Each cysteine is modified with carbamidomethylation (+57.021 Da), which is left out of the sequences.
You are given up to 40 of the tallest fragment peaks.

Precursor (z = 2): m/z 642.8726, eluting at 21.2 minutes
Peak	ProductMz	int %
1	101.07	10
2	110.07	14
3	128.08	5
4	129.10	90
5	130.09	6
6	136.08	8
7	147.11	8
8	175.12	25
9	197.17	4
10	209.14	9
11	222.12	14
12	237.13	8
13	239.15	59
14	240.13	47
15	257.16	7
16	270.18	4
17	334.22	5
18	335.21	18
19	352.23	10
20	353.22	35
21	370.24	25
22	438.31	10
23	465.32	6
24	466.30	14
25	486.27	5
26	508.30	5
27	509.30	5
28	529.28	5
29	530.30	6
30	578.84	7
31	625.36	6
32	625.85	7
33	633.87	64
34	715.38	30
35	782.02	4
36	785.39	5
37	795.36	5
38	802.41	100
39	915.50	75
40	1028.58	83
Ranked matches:
* QKLLSANQNIR	confident
Elemental formula: C54H97N19O17
Explained intensity: 71%
Species: Homo sapiens
Stretches of unproven order: A6-N7, Q8-I10
Annotated peaks: 175.12 = y1, 530.30 = y4, 715.38 = y6, 802.41 = y7, 915.50 = y8, 1028.58 = y9, 578.84 = y10^2, 257.16 = b2, 370.24 = b3, 785.39 = y7-NH3, 239.15 = b2-H2O, 240.13 = b2-NH3, 352.23 = b3-H2O, 353.22 = b3-NH3, 465.32 = b4-H2O, 466.30 = b4-NH3, 101.07 = a1, 633.87 = precursor-H2O^2

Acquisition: Organism: Homo sapiens. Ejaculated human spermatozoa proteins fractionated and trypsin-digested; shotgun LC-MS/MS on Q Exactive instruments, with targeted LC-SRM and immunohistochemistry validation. The sample: material: ejaculated spermatozoa. The digestion used trypsin. Fragmentation | HCD.